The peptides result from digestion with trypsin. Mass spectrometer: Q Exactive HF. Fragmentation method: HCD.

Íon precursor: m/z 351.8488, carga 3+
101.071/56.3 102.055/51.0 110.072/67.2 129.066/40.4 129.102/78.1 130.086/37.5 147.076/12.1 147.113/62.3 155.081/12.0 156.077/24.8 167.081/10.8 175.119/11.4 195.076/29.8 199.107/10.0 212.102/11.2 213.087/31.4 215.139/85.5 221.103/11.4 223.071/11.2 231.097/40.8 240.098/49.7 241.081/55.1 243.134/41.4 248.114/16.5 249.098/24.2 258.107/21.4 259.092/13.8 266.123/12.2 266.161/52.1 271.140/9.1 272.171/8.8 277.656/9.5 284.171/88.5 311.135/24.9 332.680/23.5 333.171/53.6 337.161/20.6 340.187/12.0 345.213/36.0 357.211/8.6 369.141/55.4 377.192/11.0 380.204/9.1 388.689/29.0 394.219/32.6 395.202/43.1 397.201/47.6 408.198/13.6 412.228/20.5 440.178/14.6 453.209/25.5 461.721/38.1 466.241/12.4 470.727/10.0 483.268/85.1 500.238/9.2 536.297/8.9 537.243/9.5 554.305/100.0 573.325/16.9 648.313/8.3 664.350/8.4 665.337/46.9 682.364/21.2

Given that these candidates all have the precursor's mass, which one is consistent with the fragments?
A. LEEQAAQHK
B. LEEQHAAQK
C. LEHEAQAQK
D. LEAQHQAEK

A, which is LEEQAAQHK. The b and y ions that match come to 10 for A, 7 for B, 3 for C and 3 for D.

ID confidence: 99%
Interpreted peaks: 101.071: Imm-Q; 102.055: Imm-E; 110.072: Imm-H; 129.102: y1-H2O; 130.086: y1-NH3; 147.113: y1; 215.139: a2; 231.097: int(EE-CO); 240.098: int(EQ-H2O); 241.081: int(EE-H2O); 243.134: b2; 258.107: int(EQ); 259.092: int(EE); 266.123: int(QH); 266.161: y2-H2O; 271.140: y7^3+; 277.656: y5^2+; 284.171: y2; 333.171: y6-NH3^2+; 337.161: int(AQH); 394.219: y3-H2O; 395.202: y3-NH3; 397.201: y7-H2O^2+; 408.198: int(AAQH); 412.228: y3; 461.721: y8-H2O^2+; 466.241: y4-NH3; 470.727: y8^2+; 483.268: y4; 500.238: b4; 554.305: y5; 665.337: y6-NH3; 682.364: y6